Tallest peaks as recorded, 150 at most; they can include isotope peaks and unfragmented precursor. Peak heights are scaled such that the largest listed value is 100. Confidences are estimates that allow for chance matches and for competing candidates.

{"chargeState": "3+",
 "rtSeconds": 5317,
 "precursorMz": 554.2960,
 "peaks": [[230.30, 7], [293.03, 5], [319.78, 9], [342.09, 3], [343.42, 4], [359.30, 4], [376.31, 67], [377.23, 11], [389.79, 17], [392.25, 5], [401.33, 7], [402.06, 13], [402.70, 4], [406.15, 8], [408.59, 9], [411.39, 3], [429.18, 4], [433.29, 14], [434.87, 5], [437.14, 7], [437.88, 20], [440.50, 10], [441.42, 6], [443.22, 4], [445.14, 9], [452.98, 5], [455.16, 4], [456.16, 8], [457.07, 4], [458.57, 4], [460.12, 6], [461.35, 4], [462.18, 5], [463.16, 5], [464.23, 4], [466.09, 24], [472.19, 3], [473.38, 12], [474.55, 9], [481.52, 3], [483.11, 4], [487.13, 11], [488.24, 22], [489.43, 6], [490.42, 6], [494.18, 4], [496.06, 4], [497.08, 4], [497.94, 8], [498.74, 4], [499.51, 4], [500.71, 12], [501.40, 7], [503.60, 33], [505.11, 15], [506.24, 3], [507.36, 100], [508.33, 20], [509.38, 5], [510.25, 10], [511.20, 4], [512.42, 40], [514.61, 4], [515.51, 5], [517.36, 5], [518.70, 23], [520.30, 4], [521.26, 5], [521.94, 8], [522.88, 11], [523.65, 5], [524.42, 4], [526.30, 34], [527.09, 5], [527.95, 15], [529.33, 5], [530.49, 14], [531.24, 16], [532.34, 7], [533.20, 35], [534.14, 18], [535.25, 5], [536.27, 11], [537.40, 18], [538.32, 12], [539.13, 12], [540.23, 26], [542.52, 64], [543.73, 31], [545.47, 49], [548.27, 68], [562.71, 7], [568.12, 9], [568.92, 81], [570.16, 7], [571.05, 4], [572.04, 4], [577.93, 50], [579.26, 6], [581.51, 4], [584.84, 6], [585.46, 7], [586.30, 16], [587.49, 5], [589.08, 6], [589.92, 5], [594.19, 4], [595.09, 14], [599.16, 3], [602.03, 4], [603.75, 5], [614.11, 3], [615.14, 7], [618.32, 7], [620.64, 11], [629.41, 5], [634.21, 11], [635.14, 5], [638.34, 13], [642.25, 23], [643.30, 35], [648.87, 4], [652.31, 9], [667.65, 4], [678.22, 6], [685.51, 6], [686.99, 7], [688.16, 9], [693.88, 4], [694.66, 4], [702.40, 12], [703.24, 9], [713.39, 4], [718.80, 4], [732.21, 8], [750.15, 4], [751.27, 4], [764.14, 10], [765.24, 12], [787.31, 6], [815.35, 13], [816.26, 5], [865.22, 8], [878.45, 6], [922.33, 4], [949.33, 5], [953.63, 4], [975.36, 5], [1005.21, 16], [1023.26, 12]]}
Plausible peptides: {"[TMT6plex]-LEEYTGTMMK[TMT6plex]": 0.99}
Modifications: a TMT 6/10/11-plex tag on the N-terminus and a TMT 6/10/11-plex tag on K10 | Molecular formula: C67[13C]8H123N13[15N]2O22S2 | Error: +2.7 ppm | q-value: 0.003 | Protein match: Secretagogin (SCGN, O76038) | Residues: 150-159 | Precursor neutral mass: 1659.866 Da | Order taken from the database: L1-E3, Y4-T5, G6-T7
Fragment ions: y3 2+ at 319.78, y1 at 376.31, y1 iso1 at 377.23, b5 2+ at 433.29, b7-H2O 2+ at 503.60, y2 at 507.36, y2 iso1 at 508.33, b7 2+ at 512.42, y7 2+ at 531.24, parent-H2O 3+ at 548.27, b8-H2O 2+ at 568.92, b8 2+ at 577.93, y3 at 638.34, b9 2+ at 643.30

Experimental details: Species of origin: Homo sapiens. The sample: run type: fraction series; material: hiPSC-derived pancreatic endocrine cells and adult pancreatic islets (mixed in TMT pool); extract: basic pH reversed-phase peptide fraction. The proteins underwent trypsin digestion. Instrument used: Orbitrap Fusion. Fragmentation used: CID. The fragment scans are low resolution (about ±0.5 m/z).